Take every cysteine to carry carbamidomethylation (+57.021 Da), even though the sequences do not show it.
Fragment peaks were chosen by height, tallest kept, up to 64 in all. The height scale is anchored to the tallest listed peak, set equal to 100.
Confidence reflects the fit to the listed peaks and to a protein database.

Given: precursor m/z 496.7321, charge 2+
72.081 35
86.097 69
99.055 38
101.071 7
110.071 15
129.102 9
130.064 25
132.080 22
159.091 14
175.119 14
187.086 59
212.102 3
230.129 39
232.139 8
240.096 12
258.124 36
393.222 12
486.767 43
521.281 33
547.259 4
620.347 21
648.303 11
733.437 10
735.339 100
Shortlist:
  AWSTWEGR - near certain, 99%
Mods: none
Backbone bonds with an ion: 5 of 7
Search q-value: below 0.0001
Source protein: Proline iminopeptidase (pip, Q88D01)
Protein's organism: Pseudomonas putida
Stretches of unproven order: A1-W2, W5-E6
Ions assigned:
- 159.091: Imm-W
- 175.119: y1
- 230.129: a2
- 232.139: y2
- 258.124: b2
- 547.259: y4
- 648.303: y5
- 735.339: y6

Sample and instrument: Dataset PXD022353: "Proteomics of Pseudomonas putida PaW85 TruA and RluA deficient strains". The sample originates from Pseudomonas putida KT2440. Experimental condition: strain: PaW85 (KT2440 isogenic); material: whole cells; genotype: rluA deletion; medium: M9 glucose + casamino acids; time: mid-log phase. Protein digestion was performed with trypsin. Which instrument? LTQ Orbitrap XL.